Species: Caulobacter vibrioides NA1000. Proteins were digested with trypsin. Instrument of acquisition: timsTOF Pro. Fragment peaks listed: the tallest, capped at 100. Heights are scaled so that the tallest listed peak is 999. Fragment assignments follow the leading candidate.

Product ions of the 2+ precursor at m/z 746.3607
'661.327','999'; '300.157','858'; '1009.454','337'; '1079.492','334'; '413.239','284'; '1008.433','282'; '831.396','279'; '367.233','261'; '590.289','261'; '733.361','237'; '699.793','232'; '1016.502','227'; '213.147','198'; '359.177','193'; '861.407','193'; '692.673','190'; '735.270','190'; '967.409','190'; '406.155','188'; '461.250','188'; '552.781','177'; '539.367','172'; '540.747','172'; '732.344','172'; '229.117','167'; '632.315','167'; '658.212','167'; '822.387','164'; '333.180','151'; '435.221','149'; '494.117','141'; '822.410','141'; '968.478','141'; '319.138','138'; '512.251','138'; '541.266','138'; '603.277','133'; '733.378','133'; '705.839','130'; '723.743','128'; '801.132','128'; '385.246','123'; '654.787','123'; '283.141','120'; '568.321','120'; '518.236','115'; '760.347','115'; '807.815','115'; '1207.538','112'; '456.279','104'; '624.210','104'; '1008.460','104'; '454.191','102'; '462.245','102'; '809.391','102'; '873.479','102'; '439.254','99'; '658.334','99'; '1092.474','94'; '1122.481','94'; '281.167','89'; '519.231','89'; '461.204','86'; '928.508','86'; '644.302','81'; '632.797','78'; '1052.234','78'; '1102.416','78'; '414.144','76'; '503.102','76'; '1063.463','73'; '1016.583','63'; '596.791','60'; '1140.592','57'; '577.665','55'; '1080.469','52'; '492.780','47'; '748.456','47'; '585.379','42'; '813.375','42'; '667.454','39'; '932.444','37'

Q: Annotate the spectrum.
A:
y4 461.250
y5 590.289
y6 661.327
y8 861.407
y9 1008.433
y10 1079.492
y11++ 596.791
y12++ 632.315
b2 229.117
b3 300.157
b4 413.239
b7 760.347
b8 831.396
y6-NH3 644.302
b8-H2O 813.375
a4 385.246
int IAM[+15.9949]E 461.204

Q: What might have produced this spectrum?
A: LDAIAM[+15.9949]EAAEQTGR
Match confidence: confident

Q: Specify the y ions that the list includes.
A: y4, y5, y6, y8, y9, y10, y11 and y12.

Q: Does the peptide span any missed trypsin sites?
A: No site was missed.

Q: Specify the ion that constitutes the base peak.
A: m/z 661.327 is due to y6, that is, the last 6 residues (AEQTGR), charge 1+.

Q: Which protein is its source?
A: Ribosomal RNA small subunit methyltransferase E (CCNA_03528, A0A0H3CF65), residues 122 to 135.